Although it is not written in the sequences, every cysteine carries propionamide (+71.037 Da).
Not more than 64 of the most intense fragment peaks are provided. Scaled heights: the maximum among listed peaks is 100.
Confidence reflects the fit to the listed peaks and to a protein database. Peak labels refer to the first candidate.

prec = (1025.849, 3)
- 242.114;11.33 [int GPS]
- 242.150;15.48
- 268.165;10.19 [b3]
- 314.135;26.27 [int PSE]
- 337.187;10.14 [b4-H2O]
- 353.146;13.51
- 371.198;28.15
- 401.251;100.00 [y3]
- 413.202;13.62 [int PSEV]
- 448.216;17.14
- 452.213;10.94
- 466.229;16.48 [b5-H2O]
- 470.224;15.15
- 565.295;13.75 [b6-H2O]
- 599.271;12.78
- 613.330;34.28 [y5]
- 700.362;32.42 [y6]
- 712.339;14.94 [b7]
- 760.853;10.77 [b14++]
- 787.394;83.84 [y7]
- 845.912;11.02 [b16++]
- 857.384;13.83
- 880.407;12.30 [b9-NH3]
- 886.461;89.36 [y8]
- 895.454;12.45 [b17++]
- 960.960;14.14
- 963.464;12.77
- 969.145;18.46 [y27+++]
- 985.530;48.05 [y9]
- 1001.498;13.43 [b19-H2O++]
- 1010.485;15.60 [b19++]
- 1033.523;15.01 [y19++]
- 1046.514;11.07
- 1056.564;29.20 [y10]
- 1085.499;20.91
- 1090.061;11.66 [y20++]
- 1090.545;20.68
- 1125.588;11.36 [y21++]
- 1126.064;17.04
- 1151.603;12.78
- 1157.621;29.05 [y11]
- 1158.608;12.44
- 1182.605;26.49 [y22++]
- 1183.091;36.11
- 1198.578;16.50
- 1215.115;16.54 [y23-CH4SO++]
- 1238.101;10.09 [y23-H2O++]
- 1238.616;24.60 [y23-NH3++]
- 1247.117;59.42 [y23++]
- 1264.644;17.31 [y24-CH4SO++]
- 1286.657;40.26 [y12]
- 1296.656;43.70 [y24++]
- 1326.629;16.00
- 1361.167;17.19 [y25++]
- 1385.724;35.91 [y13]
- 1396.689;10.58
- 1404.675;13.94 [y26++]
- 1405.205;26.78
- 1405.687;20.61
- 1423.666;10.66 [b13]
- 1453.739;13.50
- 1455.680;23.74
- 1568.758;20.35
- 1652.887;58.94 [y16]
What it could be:
  IGPSEVENALM[+15.9949]EHPAVVETAVVSSPDP[+15.9949]IR (leaning)

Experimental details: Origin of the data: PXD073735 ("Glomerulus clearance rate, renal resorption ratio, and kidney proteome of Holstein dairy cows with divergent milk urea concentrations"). Sample species: Bos taurus. Enzyme: trypsin. Data were collected on Q Exactive HF.